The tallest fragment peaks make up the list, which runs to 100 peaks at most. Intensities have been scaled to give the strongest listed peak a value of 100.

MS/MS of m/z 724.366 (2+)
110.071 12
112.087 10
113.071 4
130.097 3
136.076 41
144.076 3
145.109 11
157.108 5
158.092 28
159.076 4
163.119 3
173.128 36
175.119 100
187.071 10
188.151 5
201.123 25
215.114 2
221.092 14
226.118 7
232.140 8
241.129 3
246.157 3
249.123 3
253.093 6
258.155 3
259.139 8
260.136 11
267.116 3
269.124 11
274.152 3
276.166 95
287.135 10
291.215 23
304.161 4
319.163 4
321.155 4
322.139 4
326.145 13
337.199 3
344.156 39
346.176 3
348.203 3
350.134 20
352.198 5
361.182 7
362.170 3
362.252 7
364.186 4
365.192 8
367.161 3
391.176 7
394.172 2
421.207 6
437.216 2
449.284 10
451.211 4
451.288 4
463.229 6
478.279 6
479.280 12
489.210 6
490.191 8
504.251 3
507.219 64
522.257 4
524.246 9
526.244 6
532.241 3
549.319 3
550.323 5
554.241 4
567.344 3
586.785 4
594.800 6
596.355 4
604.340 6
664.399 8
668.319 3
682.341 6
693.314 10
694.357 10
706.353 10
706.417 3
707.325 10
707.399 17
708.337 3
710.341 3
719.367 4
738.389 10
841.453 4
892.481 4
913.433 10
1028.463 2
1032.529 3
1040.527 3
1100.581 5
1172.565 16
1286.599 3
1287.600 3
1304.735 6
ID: (+144.10)-DMYRPLHDTR (0.99)
PTMs: an iTRAQ 4-plex tag on the N-terminus; Bond coverage: 6 of 9; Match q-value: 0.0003; Species: Mus musculus; Order not shown by the fragments: P5-D8
Annotation: 175.119 is y1, 276.166 is y2, 136.076 is Imm-Y, 158.092 is y1-NH3, 1172.565 is b8, 110.071 is Imm-H, 260.136 is b1, 145.109 is intact tag, 738.389 is y6, 693.314 is b4-NH3, 112.087 is Imm-R-NH3, 232.140 is a1, 259.139 is y2-NH3, 391.176 is b2, 361.182 is y6-NH3(2+), 463.229 is internal PLHD, 526.244 is a3, 594.800 is y9(2+), 682.341 is a4, 157.108 is y1-H2O, 586.785 is b8(2+), 451.211 is internal MYR, 554.241 is b3, 710.341 is b4, 348.203 is internal PLH, 258.155 is y2-H2O

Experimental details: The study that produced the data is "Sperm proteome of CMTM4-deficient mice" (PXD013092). Sample species: Mus musculus. Conditions of this sample: material: sperm; itraq mix: Cmtm4 knockout and wild type. Cleaved with trypsin. The data come from Q Exactive.